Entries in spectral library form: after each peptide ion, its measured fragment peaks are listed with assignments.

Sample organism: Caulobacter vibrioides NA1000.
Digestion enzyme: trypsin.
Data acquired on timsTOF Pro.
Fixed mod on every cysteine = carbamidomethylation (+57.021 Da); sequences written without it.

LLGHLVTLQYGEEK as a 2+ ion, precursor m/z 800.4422
mz[308.170] = 11 [internal-LGH]
mz[393.258] = 31 [a4]
mz[421.255] = 61 [b4]
mz[462.217] = 29 [y4]
mz[506.342] = 24 [a5]
mz[534.338] = 65 [b5]
mz[605.410] = 11 [a6]
mz[625.281] = 30 [y5]
mz[633.407] = 60 [b6]
mz[734.453] = 20 [b7]
mz[753.340] = 25 [y6]
mz[847.536] = 16 [b8]
mz[866.422] = 20 [y7]
mz[967.472] = 51 [y8]
mz[975.600] = 14 [b9]
mz[1066.540] = 56 [y9]
mz[1179.623] = 28 [y10]
mz[1316.680] = 66 [y11]
mz[1373.703] = 107 [y12]
mz[1486.787] = 36 [y13]
mz[1564.832] = 17
mz[1581.852] = 31
mz[1599.873] = 999 [parent]
mz[1599.939] = 10
mz[1603.884] = 22
Conf.: 99%

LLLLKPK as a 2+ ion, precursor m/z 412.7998
mz[200.009] = 29
mz[226.154] = 45 [y2-18]
mz[227.175] = 300 [b2]
mz[242.184] = 118 [internal-LK]
mz[243.948] = 28
mz[244.163] = 344 [y2]
mz[247.919] = 24
mz[286.168] = 38
mz[312.857] = 37
mz[322.210] = 29
mz[336.234] = 51
mz[338.208] = 42
mz[340.244] = 34
mz[340.261] = 66 [b3]
mz[354.244] = 38
mz[354.706] = 38
mz[355.235] = 128 [y3-17]
mz[355.268] = 93 [internal-LLK]
mz[367.233] = 30
mz[372.258] = 560 [y3]
mz[372.817] = 27
mz[390.298] = 47
mz[452.326] = 32
mz[469.370] = 28
mz[470.324] = 26
mz[471.331] = 38
mz[485.311] = 31
mz[485.340] = 185 [y4]
mz[485.353] = 120
mz[485.374] = 33
mz[577.387] = 16
mz[582.405] = 43
mz[598.427] = 999 [y5]
mz[600.450] = 23
mz[629.408] = 37
mz[697.500] = 20
mz[711.509] = 672 [y6]
mz[711.537] = 91
mz[714.100] = 25
Conf.: 99%